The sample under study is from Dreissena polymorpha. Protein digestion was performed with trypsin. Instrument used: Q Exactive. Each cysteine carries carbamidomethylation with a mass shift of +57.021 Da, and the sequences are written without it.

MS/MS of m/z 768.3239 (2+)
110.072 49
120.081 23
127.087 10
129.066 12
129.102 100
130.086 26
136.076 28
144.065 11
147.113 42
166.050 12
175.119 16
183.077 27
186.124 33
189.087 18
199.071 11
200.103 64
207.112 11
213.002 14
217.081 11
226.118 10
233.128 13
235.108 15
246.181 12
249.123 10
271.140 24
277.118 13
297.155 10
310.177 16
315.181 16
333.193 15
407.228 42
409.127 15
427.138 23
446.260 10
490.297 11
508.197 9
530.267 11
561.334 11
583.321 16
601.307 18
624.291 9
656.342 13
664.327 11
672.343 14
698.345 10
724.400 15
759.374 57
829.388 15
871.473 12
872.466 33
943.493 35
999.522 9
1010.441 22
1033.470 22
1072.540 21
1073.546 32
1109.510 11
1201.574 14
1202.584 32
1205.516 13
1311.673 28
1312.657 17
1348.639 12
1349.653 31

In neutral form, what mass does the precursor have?
1534.633 Da, the result of (m/z minus 1.00728) times 2.

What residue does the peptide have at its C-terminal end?
Residue: lysine (K).

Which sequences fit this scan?
DTNGDGFMDHAEVK
Confidence: secure, 99%
Also possible: none close

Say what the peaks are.
y1-H2O	129.102
imm. H	110.072
y1	147.113
y1-NH3	130.086
imm. F	120.081
y9	1033.470
a2	189.087
y5	583.321
y7	829.388
y11	1205.516
y2	246.181
b2	217.081
b2-H2O	199.071
y4	446.260
y6	698.345